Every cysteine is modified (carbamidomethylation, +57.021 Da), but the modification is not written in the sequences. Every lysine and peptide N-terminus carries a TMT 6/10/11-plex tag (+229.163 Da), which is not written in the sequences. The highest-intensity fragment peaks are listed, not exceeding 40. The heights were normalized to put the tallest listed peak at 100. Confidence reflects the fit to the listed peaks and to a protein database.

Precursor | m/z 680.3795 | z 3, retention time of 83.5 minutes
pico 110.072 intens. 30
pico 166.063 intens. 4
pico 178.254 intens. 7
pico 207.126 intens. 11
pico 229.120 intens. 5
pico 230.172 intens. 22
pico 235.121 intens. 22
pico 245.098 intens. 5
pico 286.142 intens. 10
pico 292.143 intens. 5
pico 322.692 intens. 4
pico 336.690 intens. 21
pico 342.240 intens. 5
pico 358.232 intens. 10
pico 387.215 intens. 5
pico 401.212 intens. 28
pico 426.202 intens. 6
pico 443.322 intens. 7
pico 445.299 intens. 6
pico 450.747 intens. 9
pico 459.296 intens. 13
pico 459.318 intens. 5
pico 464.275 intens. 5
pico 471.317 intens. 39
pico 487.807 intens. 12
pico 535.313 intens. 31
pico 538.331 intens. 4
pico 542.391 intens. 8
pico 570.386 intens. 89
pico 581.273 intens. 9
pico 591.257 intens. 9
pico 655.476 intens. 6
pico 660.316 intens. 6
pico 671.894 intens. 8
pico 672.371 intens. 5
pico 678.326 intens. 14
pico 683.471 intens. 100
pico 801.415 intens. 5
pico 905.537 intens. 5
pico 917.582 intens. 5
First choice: SFAHEVAVTKPM(+15.99)TF, 0.45 or SFAHEVAVTKP(+15.99)MTF, 0.05
Neutral mass: 2038.117 Da
Peaks accounted for for the leading candidate: 110.072 = Imm-H; 230.172 = intact tag; 336.690 = b4^2; 401.212 = b5^2; 450.747 = b6^2; 464.275 = b2; 535.313 = b3; 672.371 = b4; 801.415 = b5; 905.537 = y6-CH4SO

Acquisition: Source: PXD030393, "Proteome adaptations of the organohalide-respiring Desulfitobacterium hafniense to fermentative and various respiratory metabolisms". The sample derives from Desulfitobacterium hafniense DCB-2. Experimental condition: strain: DCB-2; material: cells; extract: OFF-Gel peptide fraction; fraction: 09. Proteolysis was carried out with trypsin. Spectra were acquired by HCD fragmentation; the instrument was Orbitrap Fusion Lumos.